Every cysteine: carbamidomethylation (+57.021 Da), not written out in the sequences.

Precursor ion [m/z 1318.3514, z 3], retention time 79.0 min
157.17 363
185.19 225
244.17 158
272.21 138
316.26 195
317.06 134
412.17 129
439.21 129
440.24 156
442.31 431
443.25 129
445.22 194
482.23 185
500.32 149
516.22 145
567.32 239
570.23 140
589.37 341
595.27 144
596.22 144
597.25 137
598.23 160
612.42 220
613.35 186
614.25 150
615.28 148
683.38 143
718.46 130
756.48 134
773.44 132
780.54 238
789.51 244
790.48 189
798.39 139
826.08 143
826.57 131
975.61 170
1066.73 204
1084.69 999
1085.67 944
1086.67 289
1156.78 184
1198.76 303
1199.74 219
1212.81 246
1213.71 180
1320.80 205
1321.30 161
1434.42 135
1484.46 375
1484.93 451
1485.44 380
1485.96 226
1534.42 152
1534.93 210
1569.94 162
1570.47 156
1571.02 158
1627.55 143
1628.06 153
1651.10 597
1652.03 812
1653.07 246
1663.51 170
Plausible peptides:
1) AISNNEADAVTLDGGLVYEAGLKPN[Deamidated]NLKPVVAEFHGTK [0.40]
2) AISNNEADAVTLDGGLVYEAGLKPNN[Deamidated]LKPVVAEFHGTK [0.40]
Too few site-determining ions to place the modification firmly.
Explained peaks for the first candidate:
157.17	a2
185.19	b2
272.21	b3
442.31	y4
443.25	y4+i
500.32	b5
589.37	y5
612.42	b6-NH3
683.38	b7-NH3
718.46	y6
789.51	y7
798.39	b8-NH3
826.57	y15^2
975.61	y18^2
1066.73	y20-H2O^2 or y10-H2O
1084.69	y10
1212.81	y11
1213.71	y11+i
1434.42	y27^2
1484.93	y28^2
1534.42	y29^2
1569.94	y30^2
1627.55	y31^2
1652.03	y15
1653.07	y15+i

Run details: Proteins were subjected to digestion with trypsin. Method used for fragmentation: HCD. MS2 resolution: low (0.5 m/z tolerance).